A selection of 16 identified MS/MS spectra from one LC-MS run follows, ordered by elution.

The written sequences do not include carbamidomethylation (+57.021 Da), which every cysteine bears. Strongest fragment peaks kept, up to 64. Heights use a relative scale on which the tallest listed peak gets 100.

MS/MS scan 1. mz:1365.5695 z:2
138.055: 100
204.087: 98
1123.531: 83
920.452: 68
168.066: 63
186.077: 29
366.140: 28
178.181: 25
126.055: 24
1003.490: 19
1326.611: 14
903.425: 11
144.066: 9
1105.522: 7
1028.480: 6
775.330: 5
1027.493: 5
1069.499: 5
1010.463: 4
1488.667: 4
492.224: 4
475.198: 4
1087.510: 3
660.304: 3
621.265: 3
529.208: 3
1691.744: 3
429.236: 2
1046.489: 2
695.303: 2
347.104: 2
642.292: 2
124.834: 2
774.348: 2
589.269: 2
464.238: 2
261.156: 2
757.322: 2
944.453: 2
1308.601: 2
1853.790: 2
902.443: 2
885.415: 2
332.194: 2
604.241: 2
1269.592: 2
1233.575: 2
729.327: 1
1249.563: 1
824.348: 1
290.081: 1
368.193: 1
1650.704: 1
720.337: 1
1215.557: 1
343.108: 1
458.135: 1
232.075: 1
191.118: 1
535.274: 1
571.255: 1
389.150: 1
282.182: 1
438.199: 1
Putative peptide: LSVECAN[+1809.6661]K
Estimated confidence: high
Close rivals: none found
Precursor error: +5.5 ppm
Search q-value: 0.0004
Fragment matches: {"138.055": "HexNAc fragment", "204.087": "HexNAc", "1123.531": "Y1", "920.452": "Y0", "168.066": "HexNAc-2H2O", "186.077": "HexNAc-H2O", "366.140": "HexHexNAc", "1326.611": "Y2", "144.066": "HexNAc fragment", "1488.667": "Y3", "492.224": "y4", "475.198": "y4-NH3", "660.304": "b6", "621.265": "y5", "429.236": "b4", "642.292": "b6-H2O", "774.348": "b7", "589.269": "b5", "261.156": "y2", "757.322": "b7-NH3", "332.194": "y3", "604.241": "y5-NH3", "1269.592": "Y1+Fuc", "290.081": "internal EC", "720.337": "y6", "232.075": "internal CA", "571.255": "b5-H2O", "389.150": "internal VEC", "282.182": "b3-H2O"}

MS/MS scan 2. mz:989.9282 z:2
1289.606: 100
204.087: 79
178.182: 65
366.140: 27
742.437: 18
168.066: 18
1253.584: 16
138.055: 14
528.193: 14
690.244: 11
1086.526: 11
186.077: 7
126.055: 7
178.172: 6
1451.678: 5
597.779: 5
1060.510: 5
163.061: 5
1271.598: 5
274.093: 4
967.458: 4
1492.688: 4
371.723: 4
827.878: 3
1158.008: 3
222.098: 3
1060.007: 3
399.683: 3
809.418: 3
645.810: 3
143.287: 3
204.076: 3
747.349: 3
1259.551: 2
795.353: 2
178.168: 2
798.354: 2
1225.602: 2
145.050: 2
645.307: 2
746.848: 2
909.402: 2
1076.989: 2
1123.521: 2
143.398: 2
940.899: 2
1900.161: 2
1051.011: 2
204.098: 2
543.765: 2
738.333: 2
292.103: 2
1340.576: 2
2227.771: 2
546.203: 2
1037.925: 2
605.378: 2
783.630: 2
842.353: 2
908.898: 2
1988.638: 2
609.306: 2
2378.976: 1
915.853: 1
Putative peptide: NYTVVM[+15.9949]STR, glycosylated (about 892 Da of glycan, composition uncertain)
Estimated confidence: high
Close rivals: none found
Fragment matches: {"1289.606": "Y1", "204.087": "HexNAc", "366.140": "HexHexNAc", "168.066": "HexNAc-2H2O", "138.055": "HexNAc fragment", "528.193": "Hex2HexNAc", "1086.526": "Y0", "186.077": "HexNAc-H2O", "1492.688": "Y2", "827.878": "Y3²⁺", "809.418": "y7", "645.810": "Y1²⁺+i", "747.349": "Y2²⁺+i", "645.307": "Y1²⁺", "746.848": "Y2²⁺", "909.402": "Y4²⁺+i", "543.765": "Y0²⁺", "908.898": "Y4²⁺", "609.306": "y5"}

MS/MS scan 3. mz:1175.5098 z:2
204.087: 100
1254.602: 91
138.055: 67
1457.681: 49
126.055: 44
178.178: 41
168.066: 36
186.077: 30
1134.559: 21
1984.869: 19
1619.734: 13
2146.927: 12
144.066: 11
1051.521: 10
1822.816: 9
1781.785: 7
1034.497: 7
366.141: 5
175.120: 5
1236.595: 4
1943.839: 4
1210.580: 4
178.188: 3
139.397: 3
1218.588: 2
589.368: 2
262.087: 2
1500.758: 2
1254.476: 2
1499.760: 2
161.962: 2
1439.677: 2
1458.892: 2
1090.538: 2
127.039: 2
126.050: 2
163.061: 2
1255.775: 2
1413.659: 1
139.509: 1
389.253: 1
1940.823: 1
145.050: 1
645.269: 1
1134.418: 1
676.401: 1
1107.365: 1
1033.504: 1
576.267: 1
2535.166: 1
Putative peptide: TCN[+1298.4760]SSLTLR
Estimated confidence: high
Close rivals: none found
Precursor error: +6.9 ppm
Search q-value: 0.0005
Fragment matches: {"204.087": "HexNAc", "1254.602": "Y1", "138.055": "HexNAc fragment", "1457.681": "Y2", "168.066": "HexNAc-2H2O", "186.077": "HexNAc-H2O", "1619.734": "Y3", "144.066": "HexNAc fragment", "1051.521": "Y0", "1781.785": "Y4", "366.141": "HexHexNAc", "175.120": "y1", "1943.839": "Y5", "589.368": "y5", "262.087": "b2", "389.253": "y3", "645.269": "b6-H2O", "676.401": "y6"}

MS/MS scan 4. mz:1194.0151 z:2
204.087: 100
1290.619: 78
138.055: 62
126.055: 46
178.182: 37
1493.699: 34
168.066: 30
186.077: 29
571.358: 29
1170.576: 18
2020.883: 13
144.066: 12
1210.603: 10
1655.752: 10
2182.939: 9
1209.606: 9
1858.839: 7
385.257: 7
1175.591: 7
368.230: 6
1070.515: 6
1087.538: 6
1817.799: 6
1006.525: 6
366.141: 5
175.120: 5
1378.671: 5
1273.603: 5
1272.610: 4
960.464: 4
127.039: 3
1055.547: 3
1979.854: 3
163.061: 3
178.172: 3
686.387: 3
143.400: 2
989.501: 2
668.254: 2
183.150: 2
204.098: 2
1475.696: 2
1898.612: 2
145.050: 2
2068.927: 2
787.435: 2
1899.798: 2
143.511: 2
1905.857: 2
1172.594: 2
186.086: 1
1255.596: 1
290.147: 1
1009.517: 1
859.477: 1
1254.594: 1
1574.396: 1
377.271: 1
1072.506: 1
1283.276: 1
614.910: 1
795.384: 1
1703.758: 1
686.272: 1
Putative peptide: DN[+1298.4760]ATDSVPLR with an M+1 precursor
Estimated confidence: high
Close rivals: none found
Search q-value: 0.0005
Fragment matches: {"204.087": "HexNAc", "1290.619": "Y1", "138.055": "HexNAc fragment", "1493.699": "Y2", "168.066": "HexNAc-2H2O", "186.077": "HexNAc-H2O", "571.358": "y5", "144.066": "HexNAc fragment", "1655.752": "Y3", "385.257": "y3", "368.230": "y3-NH3", "1087.538": "Y0", "1817.799": "Y4", "366.141": "HexHexNAc", "175.120": "y1", "1979.854": "Y5", "686.387": "y6", "787.435": "y7", "686.272": "b7-NH3"}

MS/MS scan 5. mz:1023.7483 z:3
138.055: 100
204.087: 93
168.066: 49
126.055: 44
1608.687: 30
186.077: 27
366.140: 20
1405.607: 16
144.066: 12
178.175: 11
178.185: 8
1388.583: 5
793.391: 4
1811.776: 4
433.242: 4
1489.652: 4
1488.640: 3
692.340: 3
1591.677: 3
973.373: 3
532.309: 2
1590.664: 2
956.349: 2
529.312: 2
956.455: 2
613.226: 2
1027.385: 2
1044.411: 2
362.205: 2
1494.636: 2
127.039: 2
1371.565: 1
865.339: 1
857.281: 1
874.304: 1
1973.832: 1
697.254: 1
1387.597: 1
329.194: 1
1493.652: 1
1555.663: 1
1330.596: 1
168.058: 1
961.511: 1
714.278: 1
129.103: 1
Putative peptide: DYGN[+1663.6082]YTCVATNK
Estimated confidence: high
Close rivals: none found
Precursor error: +5.5 ppm
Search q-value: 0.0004
Fragment matches: {"138.055": "HexNAc fragment", "204.087": "HexNAc", "168.066": "HexNAc-2H2O", "1608.687": "Y1", "186.077": "HexNAc-H2O", "366.140": "HexHexNAc", "1405.607": "Y0", "144.066": "HexNAc fragment", "793.391": "y7", "1811.776": "Y2", "433.242": "y4", "692.340": "y6", "973.373": "b8", "532.309": "y5", "956.349": "b8-NH3", "956.455": "y8", "613.226": "b5", "1027.385": "b9-NH3", "1044.411": "b9", "362.205": "y3", "857.281": "b7-NH3", "874.304": "b7", "1973.832": "Y3", "697.254": "b6-NH3", "714.278": "b6", "129.103": "y1-H2O"}

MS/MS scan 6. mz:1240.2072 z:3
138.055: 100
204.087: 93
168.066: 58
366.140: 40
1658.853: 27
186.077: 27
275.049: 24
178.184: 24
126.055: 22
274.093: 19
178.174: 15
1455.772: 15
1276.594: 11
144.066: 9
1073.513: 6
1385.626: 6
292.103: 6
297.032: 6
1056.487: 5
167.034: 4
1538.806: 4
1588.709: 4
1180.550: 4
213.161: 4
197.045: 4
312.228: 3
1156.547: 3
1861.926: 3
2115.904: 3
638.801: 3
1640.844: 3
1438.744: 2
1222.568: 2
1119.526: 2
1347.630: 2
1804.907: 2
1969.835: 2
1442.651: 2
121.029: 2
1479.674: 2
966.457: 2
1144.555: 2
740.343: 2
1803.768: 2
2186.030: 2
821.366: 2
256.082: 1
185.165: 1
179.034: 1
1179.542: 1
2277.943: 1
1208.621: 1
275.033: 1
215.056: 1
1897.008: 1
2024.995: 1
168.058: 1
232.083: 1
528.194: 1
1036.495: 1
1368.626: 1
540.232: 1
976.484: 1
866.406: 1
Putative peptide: VLVAPPSEEAN[+2262.8143]TTK
Estimated confidence: high
Close rivals: none found
Precursor error: +6.4 ppm
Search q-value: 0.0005
Fragment matches: {"138.055": "HexNAc fragment", "204.087": "HexNAc", "168.066": "HexNAc-2H2O", "366.140": "HexHexNAc", "1658.853": "Y1", "186.077": "HexNAc-H2O", "274.093": "NeuAc-H2O", "1455.772": "Y0", "144.066": "HexNAc fragment", "1073.513": "y10", "292.103": "NeuAc", "1056.487": "y10-NH3", "213.161": "b2", "312.228": "b3", "1861.926": "Y2", "1804.907": "Y1+Fuc", "1144.555": "y11", "2186.030": "Y4", "185.165": "a2", "1208.621": "b12", "528.194": "Hex2HexNAc", "540.232": "internal PPSEE"}

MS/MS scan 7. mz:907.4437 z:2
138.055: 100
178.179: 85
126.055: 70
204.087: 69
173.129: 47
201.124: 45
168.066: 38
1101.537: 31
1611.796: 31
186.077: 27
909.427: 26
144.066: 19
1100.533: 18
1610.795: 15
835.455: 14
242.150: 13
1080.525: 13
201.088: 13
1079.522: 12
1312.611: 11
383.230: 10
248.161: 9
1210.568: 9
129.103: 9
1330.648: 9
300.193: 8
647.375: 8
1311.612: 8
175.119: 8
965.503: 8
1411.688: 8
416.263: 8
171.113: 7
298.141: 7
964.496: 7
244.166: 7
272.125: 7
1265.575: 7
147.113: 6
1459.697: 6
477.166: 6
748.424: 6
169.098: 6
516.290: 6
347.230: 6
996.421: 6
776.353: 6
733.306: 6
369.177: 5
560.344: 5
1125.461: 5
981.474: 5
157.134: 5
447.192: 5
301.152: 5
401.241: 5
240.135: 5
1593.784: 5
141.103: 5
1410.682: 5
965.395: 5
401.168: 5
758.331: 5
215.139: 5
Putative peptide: TVVTMDESTSNVVTK with O-linked sugar of composition HexNAc1 (+203.079 Da); the site is not settled
Estimated confidence: high
Close rivals: none found
Fragment matches: {"138.055": "HexNAc fragment", "204.087": "HexNAc", "173.129": "a2", "201.124": "b2", "168.066": "HexNAc-2H2O", "186.077": "HexNAc-H2O", "144.066": "HexNAc fragment", "1610.795": "Y0", "835.455": "y8", "1080.525": "y10+i", "1079.522": "y10", "1312.611": "y12+i", "383.230": "b4-H2O", "248.161": "y2", "1210.568": "y11", "129.103": "y1-H2O", "300.193": "b3", "647.375": "y6", "1311.612": "y12", "965.503": "y9+i", "1411.688": "y13+i", "964.496": "y9", "147.113": "y1", "477.166": "internal TMDE", "748.424": "y7", "347.230": "y3", "776.353": "b7", "560.344": "y5", "447.192": "internal VTMD", "301.152": "internal SNV", "401.241": "b4", "1410.682": "y13"}

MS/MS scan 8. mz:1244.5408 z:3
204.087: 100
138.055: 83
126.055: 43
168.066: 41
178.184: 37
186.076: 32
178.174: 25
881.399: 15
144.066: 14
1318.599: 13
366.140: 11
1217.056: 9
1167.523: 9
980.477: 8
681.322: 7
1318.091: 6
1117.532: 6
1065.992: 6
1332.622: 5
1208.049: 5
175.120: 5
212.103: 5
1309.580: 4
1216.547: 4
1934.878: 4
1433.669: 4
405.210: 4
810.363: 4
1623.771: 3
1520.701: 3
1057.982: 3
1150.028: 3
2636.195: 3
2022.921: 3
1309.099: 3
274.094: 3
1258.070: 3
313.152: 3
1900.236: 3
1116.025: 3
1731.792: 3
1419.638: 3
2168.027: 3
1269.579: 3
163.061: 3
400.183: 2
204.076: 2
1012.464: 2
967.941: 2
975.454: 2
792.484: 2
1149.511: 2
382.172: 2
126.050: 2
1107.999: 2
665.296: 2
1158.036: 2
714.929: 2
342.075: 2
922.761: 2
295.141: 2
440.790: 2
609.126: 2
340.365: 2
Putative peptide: SDVPNTSPNSTSQHVAEFETER with an N-glycan of about 1299 Da, composition not settled, taking the precursor as the M+1 isotope peak
Estimated confidence: high
Close rivals: none found
Fragment matches: {"204.087": "HexNAc", "138.055": "HexNAc fragment", "168.066": "HexNAc-2H2O", "186.076": "HexNAc-H2O", "881.399": "y7", "144.066": "HexNAc fragment", "1318.599": "Y1²⁺+i", "366.140": "HexHexNAc", "1217.056": "Y0²⁺+i", "980.477": "y8", "681.322": "y5", "1318.091": "Y1²⁺", "1117.532": "y9", "1065.992": "y19²⁺", "1332.622": "y11", "175.120": "y1", "212.103": "internal PN", "1216.547": "Y0²⁺", "1433.669": "y12", "405.210": "y3", "810.363": "y6", "1520.701": "y13", "313.152": "internal PNT", "1731.792": "y15", "1419.638": "Y2²⁺", "400.183": "internal PNTS", "295.141": "internal PNT-H2O"}

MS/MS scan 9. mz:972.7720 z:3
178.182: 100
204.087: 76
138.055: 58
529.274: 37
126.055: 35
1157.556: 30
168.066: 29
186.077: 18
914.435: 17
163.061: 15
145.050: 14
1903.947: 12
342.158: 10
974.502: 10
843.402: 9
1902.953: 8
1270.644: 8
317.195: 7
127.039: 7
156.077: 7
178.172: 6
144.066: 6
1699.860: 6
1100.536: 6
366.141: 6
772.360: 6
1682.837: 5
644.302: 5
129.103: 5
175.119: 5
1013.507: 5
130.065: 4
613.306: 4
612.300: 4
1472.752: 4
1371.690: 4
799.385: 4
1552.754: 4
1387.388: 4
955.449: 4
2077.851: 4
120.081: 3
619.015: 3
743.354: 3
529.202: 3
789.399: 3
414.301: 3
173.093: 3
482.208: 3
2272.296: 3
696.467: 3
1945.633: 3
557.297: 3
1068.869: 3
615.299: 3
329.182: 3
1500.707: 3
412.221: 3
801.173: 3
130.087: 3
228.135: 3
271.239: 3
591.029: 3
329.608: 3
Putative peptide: IN[+1216.4229]TTIGSVAAQDPDAAR
Estimated confidence: high
Close rivals: none found
Precursor error: +6.0 ppm
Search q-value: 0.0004
Fragment matches: {"204.087": "HexNAc", "138.055": "HexNAc fragment", "529.274": "y5", "1157.556": "y12", "168.066": "HexNAc-2H2O", "186.077": "HexNAc-H2O", "914.435": "y9", "1903.947": "Y1+i", "843.402": "y8", "1902.953": "Y1", "1270.644": "y13", "317.195": "y3", "144.066": "HexNAc fragment", "1699.860": "Y0", "1100.536": "y11", "366.141": "HexHexNAc", "772.360": "y7", "644.302": "y6", "175.119": "y1", "1013.507": "y10", "1371.690": "y14", "329.182": "b3", "412.221": "b4-H2O", "228.135": "b2"}

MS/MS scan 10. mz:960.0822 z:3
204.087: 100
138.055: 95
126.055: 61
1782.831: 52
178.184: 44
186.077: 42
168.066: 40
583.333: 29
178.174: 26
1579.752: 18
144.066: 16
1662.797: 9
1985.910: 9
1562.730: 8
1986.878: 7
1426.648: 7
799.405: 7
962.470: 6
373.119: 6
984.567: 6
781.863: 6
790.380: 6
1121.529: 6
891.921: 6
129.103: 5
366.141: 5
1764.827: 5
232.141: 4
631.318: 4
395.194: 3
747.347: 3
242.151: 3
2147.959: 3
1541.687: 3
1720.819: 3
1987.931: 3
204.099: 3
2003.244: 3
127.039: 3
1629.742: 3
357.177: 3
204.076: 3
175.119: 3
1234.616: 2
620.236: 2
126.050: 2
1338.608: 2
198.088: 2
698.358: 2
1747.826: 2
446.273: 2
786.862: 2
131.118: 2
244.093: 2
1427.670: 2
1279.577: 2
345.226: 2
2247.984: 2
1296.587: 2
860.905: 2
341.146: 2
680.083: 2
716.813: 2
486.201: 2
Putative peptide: IQDFN[+1298.4760]YTDHTLGR
Estimated confidence: high
Close rivals: none found
Precursor error: +2.1 ppm
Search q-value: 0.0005
Fragment matches: {"204.087": "HexNAc", "138.055": "HexNAc fragment", "1782.831": "Y1", "186.077": "HexNAc-H2O", "168.066": "HexNAc-2H2O", "583.333": "y5", "1579.752": "Y0", "144.066": "HexNAc fragment", "1985.910": "Y2", "799.405": "y7", "962.470": "y8", "790.380": "Y0²⁺", "891.921": "Y1²⁺", "366.141": "HexHexNAc", "232.141": "y2", "242.151": "b2", "2147.959": "Y3", "357.177": "b3", "175.119": "y1", "1338.608": "y11", "698.358": "y6", "446.273": "y4", "244.093": "internal QD", "345.226": "y3"}

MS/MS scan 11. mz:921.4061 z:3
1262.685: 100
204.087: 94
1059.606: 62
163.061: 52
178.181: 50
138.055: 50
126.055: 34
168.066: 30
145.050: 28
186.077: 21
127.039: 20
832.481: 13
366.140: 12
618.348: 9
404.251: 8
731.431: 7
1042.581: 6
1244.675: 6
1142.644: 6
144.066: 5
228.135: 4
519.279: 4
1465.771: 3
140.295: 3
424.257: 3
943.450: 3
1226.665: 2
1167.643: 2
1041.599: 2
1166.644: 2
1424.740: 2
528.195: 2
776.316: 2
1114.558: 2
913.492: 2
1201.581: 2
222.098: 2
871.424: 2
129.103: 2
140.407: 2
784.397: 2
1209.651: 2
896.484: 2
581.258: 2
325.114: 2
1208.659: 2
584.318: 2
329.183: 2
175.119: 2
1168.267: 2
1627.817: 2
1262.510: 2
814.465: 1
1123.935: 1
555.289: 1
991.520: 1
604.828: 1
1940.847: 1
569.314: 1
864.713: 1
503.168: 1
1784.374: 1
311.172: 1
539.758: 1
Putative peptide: N[+1702.5813]LTIVDSGLK
Estimated confidence: high
Close rivals: none found
Precursor error: +6.5 ppm
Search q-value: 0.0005
Fragment matches: {"1262.685": "Y1", "204.087": "HexNAc", "1059.606": "Y0", "138.055": "HexNAc fragment", "168.066": "HexNAc-2H2O", "186.077": "HexNAc-H2O", "832.481": "y8", "366.140": "HexHexNAc", "618.348": "y6", "404.251": "y4", "731.431": "y7", "144.066": "HexNAc fragment", "228.135": "b2", "519.279": "y5", "1465.771": "Y2", "424.257": "b4-H2O", "528.195": "Hex2HexNAc", "129.103": "y1-H2O", "329.183": "b3", "1627.817": "Y3", "814.465": "y8-H2O", "311.172": "b3-H2O"}

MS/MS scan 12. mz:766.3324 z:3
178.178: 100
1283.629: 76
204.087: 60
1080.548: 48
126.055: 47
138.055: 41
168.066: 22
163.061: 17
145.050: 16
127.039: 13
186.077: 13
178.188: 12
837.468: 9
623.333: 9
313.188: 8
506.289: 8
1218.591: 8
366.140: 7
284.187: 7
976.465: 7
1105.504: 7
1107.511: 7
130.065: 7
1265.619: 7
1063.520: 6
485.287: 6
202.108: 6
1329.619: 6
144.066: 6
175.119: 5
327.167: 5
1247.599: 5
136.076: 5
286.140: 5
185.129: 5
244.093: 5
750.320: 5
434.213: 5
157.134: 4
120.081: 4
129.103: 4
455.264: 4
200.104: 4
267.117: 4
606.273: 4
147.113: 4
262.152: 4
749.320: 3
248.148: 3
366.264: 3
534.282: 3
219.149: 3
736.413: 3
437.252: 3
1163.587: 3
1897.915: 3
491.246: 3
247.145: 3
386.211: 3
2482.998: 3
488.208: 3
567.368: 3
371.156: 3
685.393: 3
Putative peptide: N[+1216.4229]ETIWYVR
Estimated confidence: high
Close rivals: none found
Precursor error: +5.4 ppm
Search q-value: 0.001
Fragment matches: {"1283.629": "Y1", "204.087": "HexNAc", "1080.548": "Y0", "138.055": "HexNAc fragment", "168.066": "HexNAc-2H2O", "186.077": "HexNAc-H2O", "837.468": "y6", "623.333": "y4", "366.140": "HexHexNAc", "144.066": "HexNAc fragment", "175.119": "y1", "136.076": "immonium Y", "244.093": "b2", "736.413": "y5", "437.252": "y3"}

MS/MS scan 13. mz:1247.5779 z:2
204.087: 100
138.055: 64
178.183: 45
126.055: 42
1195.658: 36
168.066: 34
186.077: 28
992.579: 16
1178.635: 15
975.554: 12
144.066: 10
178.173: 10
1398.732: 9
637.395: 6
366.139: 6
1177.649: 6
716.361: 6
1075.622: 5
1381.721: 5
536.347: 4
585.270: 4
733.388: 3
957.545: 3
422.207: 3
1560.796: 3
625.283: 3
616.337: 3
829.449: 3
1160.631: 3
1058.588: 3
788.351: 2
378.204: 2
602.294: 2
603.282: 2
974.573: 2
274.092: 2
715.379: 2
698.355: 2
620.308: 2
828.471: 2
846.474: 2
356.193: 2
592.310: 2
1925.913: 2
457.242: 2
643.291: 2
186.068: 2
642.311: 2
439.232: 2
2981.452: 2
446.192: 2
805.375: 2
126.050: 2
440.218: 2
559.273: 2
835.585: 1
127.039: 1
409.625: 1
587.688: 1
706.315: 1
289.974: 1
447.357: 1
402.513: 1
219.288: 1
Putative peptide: QN[+1501.5553]ITYLLK
Estimated confidence: high
Close rivals: none found
Precursor error: +6.3 ppm
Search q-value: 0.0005
Fragment matches: {"204.087": "HexNAc", "138.055": "HexNAc fragment", "1195.658": "Y1", "168.066": "HexNAc-2H2O", "186.077": "HexNAc-H2O", "992.579": "Y0", "144.066": "HexNAc fragment", "1398.732": "Y2", "637.395": "y5", "366.139": "HexHexNAc", "716.361": "b6-NH3", "536.347": "y4", "733.388": "b6", "1560.796": "Y3", "829.449": "b7-NH3", "378.204": "internal ITY", "602.294": "b5-H2O", "603.282": "b5-NH3", "715.379": "b6-H2O", "620.308": "b5", "828.471": "b7-H2O", "846.474": "b7", "356.193": "b3", "592.310": "a5", "457.242": "b4", "439.232": "b4-H2O", "440.218": "b4-NH3"}

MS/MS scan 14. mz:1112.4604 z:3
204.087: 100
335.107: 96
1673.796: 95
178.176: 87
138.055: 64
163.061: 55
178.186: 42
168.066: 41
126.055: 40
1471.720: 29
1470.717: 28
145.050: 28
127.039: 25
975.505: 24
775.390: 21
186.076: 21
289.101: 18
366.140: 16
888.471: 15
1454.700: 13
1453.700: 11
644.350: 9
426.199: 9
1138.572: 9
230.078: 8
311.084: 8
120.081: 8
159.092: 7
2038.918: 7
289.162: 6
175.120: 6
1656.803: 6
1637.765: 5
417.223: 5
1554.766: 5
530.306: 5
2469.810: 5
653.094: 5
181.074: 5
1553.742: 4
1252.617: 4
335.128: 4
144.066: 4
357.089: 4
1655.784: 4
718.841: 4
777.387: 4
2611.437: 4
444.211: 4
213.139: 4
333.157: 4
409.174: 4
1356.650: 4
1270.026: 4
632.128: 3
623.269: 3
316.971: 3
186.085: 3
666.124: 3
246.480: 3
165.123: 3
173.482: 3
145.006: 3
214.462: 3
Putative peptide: FAN[+1864.6342]YSIMNLQNR
Estimated confidence: high
Close rivals: none found
Precursor error: +5.0 ppm
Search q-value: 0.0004
Fragment matches: {"204.087": "HexNAc", "1673.796": "Y1", "138.055": "HexNAc fragment", "168.066": "HexNAc-2H2O", "1471.720": "Y0+i", "1470.717": "Y0", "975.505": "y8", "775.390": "y6", "186.076": "HexNAc-H2O", "366.140": "HexHexNAc", "888.471": "y7", "644.350": "y5", "1138.572": "y9", "120.081": "immonium F", "2038.918": "Y3", "289.162": "y2", "175.120": "y1", "417.223": "y3", "530.306": "y4", "1252.617": "y10", "144.066": "HexNAc fragment", "333.157": "b3"}

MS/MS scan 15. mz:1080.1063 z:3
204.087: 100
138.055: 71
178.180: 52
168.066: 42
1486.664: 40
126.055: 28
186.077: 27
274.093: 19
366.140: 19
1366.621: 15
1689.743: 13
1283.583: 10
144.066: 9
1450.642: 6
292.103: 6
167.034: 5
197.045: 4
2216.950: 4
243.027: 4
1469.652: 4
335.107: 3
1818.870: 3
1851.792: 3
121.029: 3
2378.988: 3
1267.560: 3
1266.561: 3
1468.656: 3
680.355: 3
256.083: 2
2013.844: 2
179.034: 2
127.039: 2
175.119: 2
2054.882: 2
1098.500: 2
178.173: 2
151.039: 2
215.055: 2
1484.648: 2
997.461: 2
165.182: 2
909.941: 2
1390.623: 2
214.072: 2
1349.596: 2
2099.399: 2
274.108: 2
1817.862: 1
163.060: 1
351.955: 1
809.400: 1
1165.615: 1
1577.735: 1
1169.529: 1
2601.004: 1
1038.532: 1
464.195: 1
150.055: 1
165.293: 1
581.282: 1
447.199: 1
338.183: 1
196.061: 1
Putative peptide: N[+1954.7036]ATGMEVGWYR
Estimated confidence: high
Close rivals: none found
Precursor error: +5.3 ppm
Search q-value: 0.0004
Fragment matches: {"204.087": "HexNAc", "138.055": "HexNAc fragment", "168.066": "HexNAc-2H2O", "1486.664": "Y1", "186.077": "HexNAc-H2O", "274.093": "NeuAc-H2O", "366.140": "HexHexNAc", "1689.743": "Y2", "1283.583": "Y0", "144.066": "HexNAc fragment", "292.103": "NeuAc", "1851.792": "Y3", "680.355": "y5", "2013.844": "Y4", "175.119": "y1", "1098.500": "y9", "997.461": "y8", "809.400": "y6", "1169.529": "y10", "581.282": "y4", "338.183": "y2"}

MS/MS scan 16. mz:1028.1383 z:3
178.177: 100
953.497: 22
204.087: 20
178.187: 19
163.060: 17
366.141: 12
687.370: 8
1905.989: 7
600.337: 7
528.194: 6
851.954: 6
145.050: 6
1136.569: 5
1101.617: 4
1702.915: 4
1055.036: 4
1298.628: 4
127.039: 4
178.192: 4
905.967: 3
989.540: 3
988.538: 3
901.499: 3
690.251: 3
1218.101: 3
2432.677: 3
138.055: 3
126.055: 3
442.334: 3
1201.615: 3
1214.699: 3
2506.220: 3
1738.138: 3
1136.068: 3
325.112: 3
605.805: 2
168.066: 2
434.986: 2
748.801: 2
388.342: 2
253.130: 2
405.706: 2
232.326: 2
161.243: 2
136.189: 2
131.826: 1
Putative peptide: N[+1378.4757]CTLLLSTLSPELGGK with an M+1 precursor
Estimated confidence: high
Close rivals: none found
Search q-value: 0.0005
Fragment matches: {"953.497": "Y1²⁺", "204.087": "HexNAc", "366.141": "HexHexNAc", "687.370": "y7", "1905.989": "Y1", "600.337": "y6", "528.194": "Hex2HexNAc", "851.954": "Y0²⁺", "1136.569": "Y3²⁺+i", "1101.617": "y11", "1702.915": "Y0", "1055.036": "Y2²⁺", "989.540": "y10+i", "988.538": "y10", "901.499": "y9", "138.055": "HexNAc fragment", "1214.699": "y12", "1136.068": "Y3²⁺", "168.066": "HexNAc-2H2O"}

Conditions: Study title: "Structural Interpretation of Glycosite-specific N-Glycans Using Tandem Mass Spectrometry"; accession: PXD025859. Experimental condition: organism: Mus musculus; material: brain; treatment: fucosidase. Protease for the digest: trypsin. Instrument: Orbitrap Fusion Lumos (fragmentation by HCD).